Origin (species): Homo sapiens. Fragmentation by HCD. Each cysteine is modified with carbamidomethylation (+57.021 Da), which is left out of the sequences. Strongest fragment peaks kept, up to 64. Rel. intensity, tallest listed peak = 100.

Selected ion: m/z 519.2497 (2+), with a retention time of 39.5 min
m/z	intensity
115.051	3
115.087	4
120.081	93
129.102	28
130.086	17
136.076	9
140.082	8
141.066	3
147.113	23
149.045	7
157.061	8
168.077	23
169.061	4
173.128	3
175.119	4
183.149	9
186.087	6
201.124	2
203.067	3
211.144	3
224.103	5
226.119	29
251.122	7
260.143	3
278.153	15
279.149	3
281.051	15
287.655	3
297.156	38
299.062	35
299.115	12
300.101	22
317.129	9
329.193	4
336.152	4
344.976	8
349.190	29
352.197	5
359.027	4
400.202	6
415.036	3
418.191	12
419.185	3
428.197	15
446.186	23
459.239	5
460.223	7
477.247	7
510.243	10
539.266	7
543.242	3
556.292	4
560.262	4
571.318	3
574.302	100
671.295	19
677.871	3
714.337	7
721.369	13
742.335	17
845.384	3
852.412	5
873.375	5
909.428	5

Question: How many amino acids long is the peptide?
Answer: 9 residues.

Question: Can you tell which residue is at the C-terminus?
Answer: Lysine [K].

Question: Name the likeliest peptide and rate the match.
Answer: QGMFPQAMK - 99%

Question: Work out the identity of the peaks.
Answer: y1 = 147.113, y2 = 278.153, y3 = 349.190, y4 = 477.247, y5 = 574.302, y5++ = 287.655, y6 = 721.369, y7 = 852.412, y8 = 909.428, b2 = 186.087, b3 = 317.129, y1-H2O = 129.102, y1-NH3 = 130.086, y2-H2O = 260.143, y4-H2O = 459.239, y4-NH3 = 460.223, y7-NH3++ = 418.191, b2-H2O = 168.077, b2-NH3 = 169.061, b3-H2O = 299.115, b3-NH3 = 300.101, b4-H2O = 446.186, b5-H2O = 543.242, b6-H2O = 671.295, b7-H2O = 742.335, b8-H2O = 873.375, parent-H2O++ = 510.243, internal PQ = 226.119, internal PQA = 297.156, internal PQAM = 428.197, Imm-F = 120.081